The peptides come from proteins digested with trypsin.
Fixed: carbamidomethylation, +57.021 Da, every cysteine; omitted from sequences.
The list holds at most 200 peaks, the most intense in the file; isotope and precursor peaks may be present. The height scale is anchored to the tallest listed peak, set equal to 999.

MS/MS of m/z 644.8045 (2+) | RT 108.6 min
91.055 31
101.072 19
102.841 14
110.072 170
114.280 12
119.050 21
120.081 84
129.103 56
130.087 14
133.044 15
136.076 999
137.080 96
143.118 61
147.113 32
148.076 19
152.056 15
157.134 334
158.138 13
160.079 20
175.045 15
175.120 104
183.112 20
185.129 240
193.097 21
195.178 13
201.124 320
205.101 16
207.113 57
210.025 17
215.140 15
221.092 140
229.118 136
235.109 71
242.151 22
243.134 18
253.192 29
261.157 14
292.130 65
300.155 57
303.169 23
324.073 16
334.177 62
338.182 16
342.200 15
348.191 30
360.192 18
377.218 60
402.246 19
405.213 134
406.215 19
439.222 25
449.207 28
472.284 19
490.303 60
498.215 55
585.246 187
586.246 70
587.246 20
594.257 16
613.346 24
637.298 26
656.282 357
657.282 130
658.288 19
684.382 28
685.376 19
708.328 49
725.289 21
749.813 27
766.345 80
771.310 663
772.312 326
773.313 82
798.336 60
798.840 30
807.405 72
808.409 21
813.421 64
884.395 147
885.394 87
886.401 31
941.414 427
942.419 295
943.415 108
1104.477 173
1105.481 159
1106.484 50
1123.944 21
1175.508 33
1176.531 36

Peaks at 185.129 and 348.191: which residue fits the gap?
Taking the difference yields 163.062, in agreement with tyrosine (Y), residue mass 163.063.

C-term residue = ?
Residue: arginine (R).

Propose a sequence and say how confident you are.
LAYGIDASCYR
Estimated confidence: confident
Other possibilities: none

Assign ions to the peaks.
{"136.076": "imm(Y)", "771.310": "y6+", "941.414": "y8+", "656.282": "y5+", "157.134": "a2+", "772.312": "y6+ iso1", "201.124": "internal-ID-CO", "942.419": "y8+ iso1", "185.129": "b2+", "585.246": "y4+", "1104.477": "y9+", "1105.481": "y9+ iso1", "884.395": "y7+", "221.092": "internal-YG", "229.118": "internal-ID", "405.213": "b4+", "657.282": "y5+ iso1", "943.415": "y8+ iso2", "175.120": "y1+", "137.080": "imm(Y) iso1", "885.394": "y7+ iso1", "773.313": "y6+ iso2", "235.109": "internal-AY", "586.246": "y4+ iso1", "292.130": "internal-AYG", "334.177": "internal-YGI", "377.218": "a4+", "300.155": "internal-IDA", "207.113": "internal-AY-CO", "498.215": "y3+", "1106.484": "y9+ iso2", "1175.508": "y10+", "886.401": "y7+ iso2", "348.191": "b3+", "193.097": "internal-YG-CO", "587.246": "y4+ iso2", "406.215": "b4+ iso1", "658.288": "y5+ iso2", "338.182": "y2+", "133.044": "imm(C(cam))", "158.138": "a2+ iso1"}

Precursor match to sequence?
Against the calculated m/z of 644.8032, the error is +2.1 ppm.

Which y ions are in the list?
y1, y2, y3, y4, y5, y6, y7, y8, y9 and y10.

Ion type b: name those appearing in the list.
b2, b3 and b4.